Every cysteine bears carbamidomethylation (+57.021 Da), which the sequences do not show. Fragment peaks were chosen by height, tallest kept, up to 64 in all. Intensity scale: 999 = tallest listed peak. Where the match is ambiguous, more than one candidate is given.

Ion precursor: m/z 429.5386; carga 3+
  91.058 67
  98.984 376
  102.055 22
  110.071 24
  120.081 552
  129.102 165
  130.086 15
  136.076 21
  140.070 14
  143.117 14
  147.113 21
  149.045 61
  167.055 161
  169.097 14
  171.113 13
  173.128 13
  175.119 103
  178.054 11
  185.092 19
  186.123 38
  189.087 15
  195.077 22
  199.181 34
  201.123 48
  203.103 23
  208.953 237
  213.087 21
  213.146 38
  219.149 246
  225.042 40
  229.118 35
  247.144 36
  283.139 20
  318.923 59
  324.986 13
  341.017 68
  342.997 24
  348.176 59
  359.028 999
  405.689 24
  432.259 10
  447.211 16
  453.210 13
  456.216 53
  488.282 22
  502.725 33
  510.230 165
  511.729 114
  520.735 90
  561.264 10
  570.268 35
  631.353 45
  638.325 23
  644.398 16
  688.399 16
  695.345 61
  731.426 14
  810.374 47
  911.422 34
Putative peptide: FVETDGKGYDR
Estimated probability: 99%
Modifications: none
Elemental formula: C56H83N15O20
Calculated mass: 1285.5939 Da
Explained intensity: 37%
Bond coverage: 9 of 10
Fragment ions: [(102.055, "imm. E"), (120.081, "imm. F"), (136.076, "imm. Y"), (175.119, "y1"), (219.149, "a2"), (247.144, "b2"), (348.176, "y6 2+"), (405.689, "y7 2+"), (447.211, "y8-H2O 2+"), (453.210, "y3"), (456.216, "y8 2+"), (510.230, "y4"), (511.729, "y9-H2O 2+"), (520.735, "y9 2+"), (561.264, "y10-H2O 2+"), (570.268, "y10 2+"), (638.325, "y5"), (695.345, "y6"), (810.374, "y7"), (911.422, "y8")]

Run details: Organism: Arabidopsis thaliana. Proteins were cut into peptides with trypsin.